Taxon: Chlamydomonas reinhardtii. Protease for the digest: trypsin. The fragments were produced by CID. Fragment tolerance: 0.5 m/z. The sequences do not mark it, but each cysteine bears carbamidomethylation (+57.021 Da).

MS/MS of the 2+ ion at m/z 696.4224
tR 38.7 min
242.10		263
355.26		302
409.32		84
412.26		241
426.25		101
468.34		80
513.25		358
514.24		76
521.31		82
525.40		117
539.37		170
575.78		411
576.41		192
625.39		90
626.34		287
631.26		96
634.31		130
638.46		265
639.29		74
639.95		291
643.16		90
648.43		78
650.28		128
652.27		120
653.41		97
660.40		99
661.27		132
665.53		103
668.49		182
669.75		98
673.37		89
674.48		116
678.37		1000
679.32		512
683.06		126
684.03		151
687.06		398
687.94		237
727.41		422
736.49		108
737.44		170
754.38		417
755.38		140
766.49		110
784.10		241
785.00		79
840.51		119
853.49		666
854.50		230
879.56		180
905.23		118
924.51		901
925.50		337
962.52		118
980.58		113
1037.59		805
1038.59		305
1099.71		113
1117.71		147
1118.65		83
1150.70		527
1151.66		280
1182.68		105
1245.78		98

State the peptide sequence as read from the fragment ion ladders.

Precursor m/z 696.4224, charge 2+, neutral mass 1390.830 Da.

Reading from the C-terminal end, the y series starts at water plus a proton (19.018):
y? 412.26: +393.24 = a gap, left open
y? 513.25: +100.99 = T
y? 626.34: +113.09 = L/I
y? 754.38: +128.04 = K/Q
y? 853.49: +99.11 = V
y? 924.51: +71.02 = A
y? 1037.59: +113.08 = L/I
y? 1150.70: +113.11 = L/I
MH+ - last y ion: 241.14 = a mass that would fit K/Q + L/I

In the b series, reading runs from the N-terminus and begins at a proton (1.007):
b2 242.10: +241.09 = a mass that would fit K/Q + L/I
b3 355.26: +113.16 = L/I
b4 468.34: +113.08 = L/I
b5 539.37: +71.03 = A
b6 638.46: +99.09 = V
b7 766.49: +128.03 = K/Q
b8 879.56: +113.07 = L/I
b9 980.58: +101.02 = T
b10 1117.71: +137.13 = H
b11 1245.78: +128.07 = K/Q
Whole peptide (MH+, less water) minus the last b ion: 128.05 = K/Q

What the steps support is [241.09]LLAV(K/Q)LTH(K/Q)(K/Q); they leave the rest open. Any L could be I.

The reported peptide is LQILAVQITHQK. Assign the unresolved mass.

LQ weighs 241.143, for the gap of 241.09.
Calculated mass 1390.830 Da; observed 1390.830 Da.

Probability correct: 0.99
What each peak is: 242.10 [b_2+], 355.26 [b_3+], 412.26 [y_3+], 468.34 [b_4+], 513.25 [y_4+], 514.24 [y_4+ isotope], 521.31 [b_5-H2O+], 539.37 [b_5+], 575.78 [y_10++], 626.34 [y_5+], 638.46 [b_6+], 639.29 [b_6+ isotope], 639.95 [y_11++], 687.06 [prec-H2O++], 754.38 [y_6+], 755.38 [y_6+ isotope], 766.49 [b_7+], 853.49 [y_7+], 854.50 [y_7+ isotope], 879.56 [b_8+], 924.51 [y_8+], 925.50 [y_8+ isotope], 962.52 [b_9-H2O+], 980.58 [b_9+], 1037.59 [y_9+], 1038.59 [y_9+ isotope], 1099.71 [b_10-H2O+], 1117.71 [b_10+], 1118.65 [b_10+ isotope], 1150.70 [y_10+], 1151.66 [y_10+ isotope], 1245.78 [b_11+]